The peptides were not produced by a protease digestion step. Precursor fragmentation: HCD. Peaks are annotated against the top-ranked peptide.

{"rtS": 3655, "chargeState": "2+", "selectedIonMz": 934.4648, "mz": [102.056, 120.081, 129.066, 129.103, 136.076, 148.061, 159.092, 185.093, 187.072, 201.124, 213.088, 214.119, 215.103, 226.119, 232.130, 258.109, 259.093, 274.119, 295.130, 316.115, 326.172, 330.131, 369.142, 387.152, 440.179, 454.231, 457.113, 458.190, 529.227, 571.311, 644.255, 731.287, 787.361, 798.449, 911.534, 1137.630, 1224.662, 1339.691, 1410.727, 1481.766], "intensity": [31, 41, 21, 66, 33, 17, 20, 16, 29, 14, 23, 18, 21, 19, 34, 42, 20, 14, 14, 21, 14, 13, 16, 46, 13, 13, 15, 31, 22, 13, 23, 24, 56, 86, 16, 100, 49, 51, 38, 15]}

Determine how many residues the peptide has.
The peptide is 18 residues long.

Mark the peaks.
[(232.130, "y2 +NV"), (798.449, "y7"), (911.534, "y8 +L"), (1137.630, "y10 +PE"), (1224.662, "y11 +S"), (1339.691, "y12 +D"), (1410.727, "y13 +A"), (1481.766, "y14 +A"), (129.066, "b2 +AG"), (258.109, "b3 +E"), (387.152, "b4 +E"), (458.190, "b5 +A"), (529.227, "b6 +A"), (644.255, "b7 +D"), (731.287, "b8 +S"), (214.119, "y2-18"), (215.103, "y2-17"), (369.142, "b4-18"), (440.179, "b5-18"), (185.093, "internal-SP"), (187.072, "internal-GE"), (259.093, "internal-EE"), (316.115, "internal-GEE"), (330.131, "internal-EEA"), (102.056, "immonium E")]

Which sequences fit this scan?
AGEEAADSPELPRDVVNV
Posterior probability: 0.99
Other candidates: none